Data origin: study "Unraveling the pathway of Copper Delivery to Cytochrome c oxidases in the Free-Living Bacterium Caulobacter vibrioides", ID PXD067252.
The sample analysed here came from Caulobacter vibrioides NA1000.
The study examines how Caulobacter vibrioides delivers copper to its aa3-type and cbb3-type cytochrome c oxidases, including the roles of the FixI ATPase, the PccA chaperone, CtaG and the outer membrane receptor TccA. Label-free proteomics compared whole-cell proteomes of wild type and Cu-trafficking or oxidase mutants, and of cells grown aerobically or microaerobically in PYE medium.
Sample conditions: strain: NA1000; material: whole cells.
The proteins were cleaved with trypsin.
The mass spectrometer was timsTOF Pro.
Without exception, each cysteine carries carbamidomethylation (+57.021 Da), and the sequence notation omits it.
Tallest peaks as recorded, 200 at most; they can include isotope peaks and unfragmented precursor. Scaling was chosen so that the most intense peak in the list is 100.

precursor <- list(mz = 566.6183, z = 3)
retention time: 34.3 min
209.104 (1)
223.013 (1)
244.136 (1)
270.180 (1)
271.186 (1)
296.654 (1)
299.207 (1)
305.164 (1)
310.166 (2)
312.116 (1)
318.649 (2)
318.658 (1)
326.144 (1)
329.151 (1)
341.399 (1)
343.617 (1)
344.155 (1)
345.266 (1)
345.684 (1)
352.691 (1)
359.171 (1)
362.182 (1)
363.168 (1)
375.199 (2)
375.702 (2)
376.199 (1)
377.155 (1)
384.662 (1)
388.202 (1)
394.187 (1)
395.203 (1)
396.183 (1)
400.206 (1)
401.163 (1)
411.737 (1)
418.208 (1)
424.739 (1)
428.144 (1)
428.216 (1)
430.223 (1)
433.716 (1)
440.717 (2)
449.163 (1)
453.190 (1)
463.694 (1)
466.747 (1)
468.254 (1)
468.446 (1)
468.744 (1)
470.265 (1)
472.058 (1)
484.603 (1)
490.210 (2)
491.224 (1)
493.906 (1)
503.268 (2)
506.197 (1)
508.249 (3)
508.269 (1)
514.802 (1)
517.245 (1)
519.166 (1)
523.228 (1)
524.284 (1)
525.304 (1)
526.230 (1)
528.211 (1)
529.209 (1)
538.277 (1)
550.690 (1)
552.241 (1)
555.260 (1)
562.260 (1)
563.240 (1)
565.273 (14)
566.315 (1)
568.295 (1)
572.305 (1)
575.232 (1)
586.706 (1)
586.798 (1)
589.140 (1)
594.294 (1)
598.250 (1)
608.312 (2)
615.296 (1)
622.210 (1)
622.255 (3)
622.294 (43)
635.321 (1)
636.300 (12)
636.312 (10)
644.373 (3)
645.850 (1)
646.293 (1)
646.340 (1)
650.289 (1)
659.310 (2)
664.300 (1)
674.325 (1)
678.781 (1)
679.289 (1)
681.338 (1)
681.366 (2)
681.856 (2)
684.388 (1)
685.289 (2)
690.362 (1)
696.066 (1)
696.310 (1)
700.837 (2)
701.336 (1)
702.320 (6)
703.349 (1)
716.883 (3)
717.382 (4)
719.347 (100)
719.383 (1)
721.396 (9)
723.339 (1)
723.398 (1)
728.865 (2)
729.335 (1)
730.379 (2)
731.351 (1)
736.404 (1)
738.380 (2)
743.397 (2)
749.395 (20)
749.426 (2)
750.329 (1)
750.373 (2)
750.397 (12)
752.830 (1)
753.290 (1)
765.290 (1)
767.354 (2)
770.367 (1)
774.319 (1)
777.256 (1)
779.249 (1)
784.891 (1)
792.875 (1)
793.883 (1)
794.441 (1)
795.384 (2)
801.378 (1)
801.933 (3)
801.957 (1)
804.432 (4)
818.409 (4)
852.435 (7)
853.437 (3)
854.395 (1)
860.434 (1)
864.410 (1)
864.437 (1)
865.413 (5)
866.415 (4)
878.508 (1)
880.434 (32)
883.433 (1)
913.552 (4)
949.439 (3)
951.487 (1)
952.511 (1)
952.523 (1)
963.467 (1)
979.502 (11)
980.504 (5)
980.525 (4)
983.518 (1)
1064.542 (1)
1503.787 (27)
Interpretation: LENAHAIMVPGGFGER [90%]
PTMs: none; Molecular formula: C74H116N22O22S; Backbone bonds with an ion: 8 of 15; Species: Caulobacter vibrioides; Order not shown by the fragments: E2-A4, H5-A6, F13-R16
Fragment matches: y4+ at 508.25 | y6+ at 622.29 | y7+ at 719.35 | y8+ at 818.41 | y9+ at 949.44 | y15++ at 792.88 | b4+ at 428.22 | b6+ at 636.31 | b6++ at 318.66 | b7+ at 749.40 | b7++ at 375.20 | b8+ at 880.43 | b8++ at 440.72 | b9+ at 979.50 | y3-NH3+ at 344.16 | y4-NH3+ at 491.22 | y7-NH3+ at 702.32 | y8-NH3+ at 801.38 | b12-H2O++ at 586.80 | a6+ at 608.31 | a7+ at 721.40 | a8+ at 852.44 | internal AH at 209.10 | internal PGGF at 359.17 | a8+ isotope at 853.44 | b9+ isotope at 980.50